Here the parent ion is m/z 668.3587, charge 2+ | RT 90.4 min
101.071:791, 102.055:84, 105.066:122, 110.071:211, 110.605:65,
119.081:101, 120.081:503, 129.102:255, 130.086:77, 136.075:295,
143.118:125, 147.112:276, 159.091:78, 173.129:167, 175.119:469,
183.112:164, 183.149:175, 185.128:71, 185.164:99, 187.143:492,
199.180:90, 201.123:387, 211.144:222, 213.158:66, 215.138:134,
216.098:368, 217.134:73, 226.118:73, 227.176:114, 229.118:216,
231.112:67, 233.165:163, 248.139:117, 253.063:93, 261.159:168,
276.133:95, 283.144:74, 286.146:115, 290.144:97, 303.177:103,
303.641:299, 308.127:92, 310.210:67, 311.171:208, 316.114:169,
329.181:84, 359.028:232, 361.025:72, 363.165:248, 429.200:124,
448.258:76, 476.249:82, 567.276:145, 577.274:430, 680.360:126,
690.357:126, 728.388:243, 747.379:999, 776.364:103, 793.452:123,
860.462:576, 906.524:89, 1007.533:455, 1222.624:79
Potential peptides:
  ISQFLGIC[+57.0215]IQ[+0.9840]R (65%)
Interpreted peaks:
* 101.071 = imm. Q
* 120.081 = imm. F
* 173.129 = a2
* 175.119 = y1
* 183.112 = b2-18
* 201.123 = b2
* 311.171 = b3-18
* 329.181 = b3
* 363.165 = internal SQF
* 476.249 = b4
* 577.274 = y4
* 690.357 = y5
* 747.379 = y6
* 860.462 = y7
* 1007.533 = y8
* 1222.624 = y10

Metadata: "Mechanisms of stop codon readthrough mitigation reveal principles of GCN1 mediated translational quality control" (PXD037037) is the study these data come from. Organisms in this study: Caenorhabditis elegans and Homo sapiens. The digest was prepared with trypsin. Run on Q Exactive HF, fragmented with HCD.